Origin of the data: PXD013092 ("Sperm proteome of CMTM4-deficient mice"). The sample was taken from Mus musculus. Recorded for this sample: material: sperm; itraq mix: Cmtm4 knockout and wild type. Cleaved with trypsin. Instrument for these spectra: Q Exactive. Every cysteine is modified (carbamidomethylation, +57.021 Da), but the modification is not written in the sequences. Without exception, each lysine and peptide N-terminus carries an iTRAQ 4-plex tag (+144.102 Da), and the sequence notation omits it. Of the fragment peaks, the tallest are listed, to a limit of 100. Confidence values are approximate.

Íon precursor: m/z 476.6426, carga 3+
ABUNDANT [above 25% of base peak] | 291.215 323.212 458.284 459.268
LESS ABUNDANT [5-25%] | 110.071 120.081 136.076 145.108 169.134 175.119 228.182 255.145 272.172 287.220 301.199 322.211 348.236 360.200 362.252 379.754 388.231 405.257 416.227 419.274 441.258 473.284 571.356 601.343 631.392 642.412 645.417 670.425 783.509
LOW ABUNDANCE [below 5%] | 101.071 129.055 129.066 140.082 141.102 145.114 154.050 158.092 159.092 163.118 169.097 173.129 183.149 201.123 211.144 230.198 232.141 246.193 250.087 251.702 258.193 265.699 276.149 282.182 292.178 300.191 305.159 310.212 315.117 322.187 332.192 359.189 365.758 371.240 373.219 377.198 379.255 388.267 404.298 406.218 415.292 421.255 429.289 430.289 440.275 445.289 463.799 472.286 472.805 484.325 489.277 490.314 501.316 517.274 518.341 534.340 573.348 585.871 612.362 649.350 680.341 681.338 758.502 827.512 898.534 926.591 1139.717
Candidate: LKDIVSLVPR
Assignment confidence: 99%
Mods: only the fixed ones
Molecular formula: C60[13C]6H118N16[15N]2O16
Intensity explained: 35%
Bond coverage: 9 of 9
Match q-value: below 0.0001
Species: Mus musculus
Neutral mass: 1426.906 Da
Stretches of unproven order: none
Peak identities: 175.119 y1+ +R; 272.172 y2+ +P; 371.240 y3+ +V; 484.325 y4+ +L; 571.356 y5+ +S; 670.425 y6+ +V; 783.509 y7+ +I; 898.534 y8+ +D; 585.871 y9++ +K; 258.193 b1+ +L; 265.699 b2++ +K; 645.417 b3+ +D; 323.212 b3++; 758.502 b4+ +I; 379.754 b4++; 429.289 b5++ +V; 472.805 b6++ +S; 158.092 y1-NH3+; 255.145 y2-NH3+; 441.258 y8-NH3++; 926.591 b6-H2O+; 463.799 b6-H2O++; 230.198 a1+; 282.182 internal-IVS-H2O; 300.191 internal-IVS; 310.212 internal-LVP; 501.316 internal-KDI; 145.108 tag ion